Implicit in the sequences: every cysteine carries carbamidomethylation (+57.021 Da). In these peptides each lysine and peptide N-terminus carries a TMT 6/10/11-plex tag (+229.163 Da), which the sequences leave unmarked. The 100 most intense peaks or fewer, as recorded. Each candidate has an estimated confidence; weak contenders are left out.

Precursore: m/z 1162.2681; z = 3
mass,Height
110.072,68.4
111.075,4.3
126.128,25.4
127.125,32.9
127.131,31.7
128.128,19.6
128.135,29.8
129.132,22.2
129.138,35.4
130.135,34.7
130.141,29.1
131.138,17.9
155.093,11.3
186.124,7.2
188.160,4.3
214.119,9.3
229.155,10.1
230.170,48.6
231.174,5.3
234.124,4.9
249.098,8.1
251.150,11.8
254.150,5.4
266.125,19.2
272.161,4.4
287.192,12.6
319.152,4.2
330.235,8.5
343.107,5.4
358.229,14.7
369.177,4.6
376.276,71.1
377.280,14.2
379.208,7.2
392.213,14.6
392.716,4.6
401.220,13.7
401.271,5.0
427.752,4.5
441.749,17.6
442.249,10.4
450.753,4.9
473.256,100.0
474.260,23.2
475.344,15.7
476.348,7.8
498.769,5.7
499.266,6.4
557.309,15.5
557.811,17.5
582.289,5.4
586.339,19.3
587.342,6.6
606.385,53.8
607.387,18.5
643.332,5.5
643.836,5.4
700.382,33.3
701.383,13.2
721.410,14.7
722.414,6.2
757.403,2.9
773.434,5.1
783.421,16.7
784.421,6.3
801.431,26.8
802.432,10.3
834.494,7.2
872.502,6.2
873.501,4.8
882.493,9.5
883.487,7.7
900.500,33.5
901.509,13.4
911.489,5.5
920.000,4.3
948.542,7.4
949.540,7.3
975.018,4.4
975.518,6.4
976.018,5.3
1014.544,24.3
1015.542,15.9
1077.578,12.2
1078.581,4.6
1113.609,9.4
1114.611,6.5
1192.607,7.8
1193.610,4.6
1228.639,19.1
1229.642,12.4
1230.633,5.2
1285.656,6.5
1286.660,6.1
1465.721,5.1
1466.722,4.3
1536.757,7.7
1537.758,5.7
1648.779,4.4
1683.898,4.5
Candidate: GADINTVNVDGLTALHQACIDENLDMVK
Reliability: 99%
Calculated monoisotopic mass: 3483.7743 Da
Precursor mass error: +2.3 ppm
Explained intensity: 85%
Backbone bonds with an ion: 22 of 27
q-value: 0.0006
Observed mass: 3483.782 Da
Explained peaks:
110.072 imm(H)
111.075 imm(H) iso1
126.128 reporter ion
127.125 reporter ion
127.131 reporter ion
128.128 reporter ion
128.135 reporter ion
129.132 reporter ion
129.138 reporter ion
130.135 reporter ion
130.141 reporter ion
131.138 reporter ion
186.124 int VN-CO
214.119 int VN
230.170 tag ion
231.174 tag ion iso1
251.150 int LH
254.150 int GLT-H2O
266.125 int HQ
272.161 int GLT
287.192 b(1)
330.235 a(2)
358.229 b(2)
376.276 y(1)
377.280 y(1) iso1
379.208 int LHQ
473.256 b(3)
474.260 b(3) iso1
475.344 y(2)
476.348 y(2) iso1
586.339 b(4)
587.342 b(4) iso1
606.385 y(3)
607.387 y(3) iso1
700.382 b(5)
701.383 b(5) iso1
721.410 y(4)
722.414 y(4) iso1
773.434 a(6)
783.421 b(6)-H2O
784.421 b(6)-H2O iso1
801.431 b(6)
802.432 b(6) iso1
834.494 y(5)
872.502 a(7)
873.501 a(7) iso1
882.493 b(7)-H2O
900.500 b(7)
901.509 b(7) iso1
948.542 y(6)
949.540 y(6) iso1
975.018 b(17)++
975.518 b(17)++ iso1
976.018 b(17)++ iso2
1014.544 b(8)
1015.542 b(8) iso1
1077.578 y(7)
1078.581 y(7) iso1
1113.609 b(9)
1114.611 b(9) iso1
1192.607 y(8)
1193.610 y(8) iso1
1228.639 b(10)
1229.642 b(10) iso1
1285.656 b(11)
1286.660 b(11) iso1
1465.721 y(10)
1466.722 y(10) iso1
1536.757 y(11)
1537.758 y(11) iso1
1683.898 b(15)

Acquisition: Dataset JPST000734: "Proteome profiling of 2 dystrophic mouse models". The sample material stems from Mus musculus. Experimental condition: strain: C57BL/6 background; material: tibialis anterior muscle; health: mixed: healthy and Duchenne muscular dystrophy models; time: 80 weeks of age; multiplexed genotypes: wild type, mdx, mdx52 (3 mice each); fraction: IEF fraction 18. Proteins were proteolysed with trypsin. MS/MS on Q Exactive, fragmentation by HCD.